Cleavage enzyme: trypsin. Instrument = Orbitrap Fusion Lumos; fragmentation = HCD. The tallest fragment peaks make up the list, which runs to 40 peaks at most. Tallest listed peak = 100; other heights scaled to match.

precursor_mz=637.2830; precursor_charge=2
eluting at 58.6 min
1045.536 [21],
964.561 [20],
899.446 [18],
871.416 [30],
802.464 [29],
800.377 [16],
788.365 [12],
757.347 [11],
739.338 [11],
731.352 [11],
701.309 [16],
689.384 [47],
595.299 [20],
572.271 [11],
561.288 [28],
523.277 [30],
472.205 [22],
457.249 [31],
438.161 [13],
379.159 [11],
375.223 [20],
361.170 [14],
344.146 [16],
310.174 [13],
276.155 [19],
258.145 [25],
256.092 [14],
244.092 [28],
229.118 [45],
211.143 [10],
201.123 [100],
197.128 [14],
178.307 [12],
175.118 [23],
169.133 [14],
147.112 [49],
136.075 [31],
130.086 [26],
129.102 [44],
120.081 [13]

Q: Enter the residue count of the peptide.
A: Length: 11 residues.

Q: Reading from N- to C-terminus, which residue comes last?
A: K, lysine.

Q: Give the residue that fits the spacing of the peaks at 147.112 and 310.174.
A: Difference 163.062, in line with tyrosine (Y) (residue mass 163.063).

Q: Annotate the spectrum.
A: 147.112 -> y1, 310.174 -> y2, 457.249 -> y3, 572.271 -> y4, 701.309 -> y5, 800.377 -> y6, 871.416 -> y7, 129.102 -> y1-18, 130.086 -> y1-17, 256.092 -> b3-18, 120.081 -> imm(F), 136.075 -> imm(Y)

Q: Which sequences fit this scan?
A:
1. EGSEAVEDFYK, 99%
Looks chimeric with: DLDQLKADVEK, 2+, precursor 637.34. Ions: 229.118 -> b2, 276.155 -> y2, 344.146 -> b3, 375.223 -> y3, 472.205 -> b4, 561.288 -> y5, 689.384 -> y6, 802.464 -> y7, 899.446 -> b8